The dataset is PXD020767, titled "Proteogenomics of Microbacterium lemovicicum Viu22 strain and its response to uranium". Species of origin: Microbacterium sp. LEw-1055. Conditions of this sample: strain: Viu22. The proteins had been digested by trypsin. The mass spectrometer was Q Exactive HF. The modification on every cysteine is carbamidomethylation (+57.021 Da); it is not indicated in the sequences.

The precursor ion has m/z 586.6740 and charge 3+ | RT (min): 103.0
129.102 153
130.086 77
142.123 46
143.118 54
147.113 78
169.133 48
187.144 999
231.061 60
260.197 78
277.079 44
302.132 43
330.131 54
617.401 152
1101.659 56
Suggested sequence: TLDDVLGGEKLPFLLK
Conf.: high
Modifications: none
Molecular formula: C82H136N18O24
Monoisotopic mass: 1756.9975 Da
Precursor mass error: +1.5 ppm
Intensity explained: 88%
Bond coverage: 5 of 15
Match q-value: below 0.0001
Precursor neutral mass: 1757.000 Da
Order not shown by the fragments: T1-L6, G7-L11, P12-F13
Fragment ions: 147.113 -> y_1 | 260.197 -> y_2 | 187.144 -> y_3^2 | 617.401 -> y_5 | 1101.659 -> y_10 | 129.102 -> y_1-H2O | 130.086 -> y_1-NH3 | 231.061 -> internal DD | 330.131 -> internal DDV